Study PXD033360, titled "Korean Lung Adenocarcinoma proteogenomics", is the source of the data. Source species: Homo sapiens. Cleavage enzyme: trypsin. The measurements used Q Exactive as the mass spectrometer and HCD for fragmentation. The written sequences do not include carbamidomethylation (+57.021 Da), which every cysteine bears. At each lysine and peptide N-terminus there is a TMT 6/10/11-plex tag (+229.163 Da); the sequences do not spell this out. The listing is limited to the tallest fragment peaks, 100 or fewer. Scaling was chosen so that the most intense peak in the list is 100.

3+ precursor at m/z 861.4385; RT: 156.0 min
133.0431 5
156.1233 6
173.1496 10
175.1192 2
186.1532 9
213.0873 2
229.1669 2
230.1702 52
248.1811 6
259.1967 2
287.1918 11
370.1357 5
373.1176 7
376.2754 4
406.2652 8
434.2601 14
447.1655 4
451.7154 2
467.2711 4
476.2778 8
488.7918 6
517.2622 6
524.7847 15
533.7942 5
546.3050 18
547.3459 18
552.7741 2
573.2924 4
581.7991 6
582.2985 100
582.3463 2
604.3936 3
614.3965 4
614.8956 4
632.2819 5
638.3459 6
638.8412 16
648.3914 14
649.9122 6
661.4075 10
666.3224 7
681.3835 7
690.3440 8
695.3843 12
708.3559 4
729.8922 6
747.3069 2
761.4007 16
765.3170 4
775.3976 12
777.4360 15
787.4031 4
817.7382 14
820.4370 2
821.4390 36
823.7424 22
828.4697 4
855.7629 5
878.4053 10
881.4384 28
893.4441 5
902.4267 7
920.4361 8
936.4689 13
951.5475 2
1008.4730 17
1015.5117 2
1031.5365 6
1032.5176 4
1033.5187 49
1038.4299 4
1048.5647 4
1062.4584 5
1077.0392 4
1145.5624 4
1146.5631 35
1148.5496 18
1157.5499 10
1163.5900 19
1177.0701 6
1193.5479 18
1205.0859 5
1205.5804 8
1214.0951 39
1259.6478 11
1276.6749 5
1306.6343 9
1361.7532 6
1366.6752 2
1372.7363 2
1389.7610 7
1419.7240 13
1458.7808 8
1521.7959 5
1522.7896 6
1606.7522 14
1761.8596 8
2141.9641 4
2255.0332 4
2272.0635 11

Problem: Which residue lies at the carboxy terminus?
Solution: L/I, that is, leucine or isoleucine.

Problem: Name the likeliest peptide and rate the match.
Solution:
  GFLTERDDILCPDCGKDI - 99%

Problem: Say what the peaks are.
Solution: 133.0431: C(cam) immonium | 213.0873: int. PD | 230.1702: whole tag | 259.1967: a1 | 287.1918: b1 | 373.1176: int. CPD | 406.2652: a2 | 434.2601: b2 | 467.2711: b6++ | 517.2622: y7++ | 524.7847: b7++ | 547.3459: b3 | 573.2924: b8-H2O++ | 582.2985: b8++ | 638.8412: b9++ | 648.3914: b4 | 661.4075: y4 | 690.3440: int. DCGK | 695.3843: b10++ | 775.3976: b11++ | 777.4360: b5 | 821.4390: y5 | 855.7629: precursor-NH3+++ | 881.4384: b13++ | 902.4267: int. PDCGKD | 936.4689: y6 | 1015.5117: y7-H2O | 1031.5365: b7-NH3 | 1033.5187: y7 | 1048.5647: b7 | 1146.5631: b8-NH3 | 1163.5900: b8 | 1193.5479: y8 | 1259.6478: b9-NH3 | 1276.6749: b9 | 1306.6343: y9 | 1372.7363: b10-NH3 | 1389.7610: b10 | 1419.7240: y10 | 1761.8596: b13

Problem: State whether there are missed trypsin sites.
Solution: Uncut after R6 and K16; total 2.

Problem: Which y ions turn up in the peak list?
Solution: y4, y5, y6, y7, y8, y9 and y10.

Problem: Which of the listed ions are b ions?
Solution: b1, b2, b3, b4, b5, b6, b7, b8, b9, b10, b11 and b13.

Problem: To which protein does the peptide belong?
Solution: Four and a half LIM domains protein 2 (FHL2, Q14192), residues 262 to 279.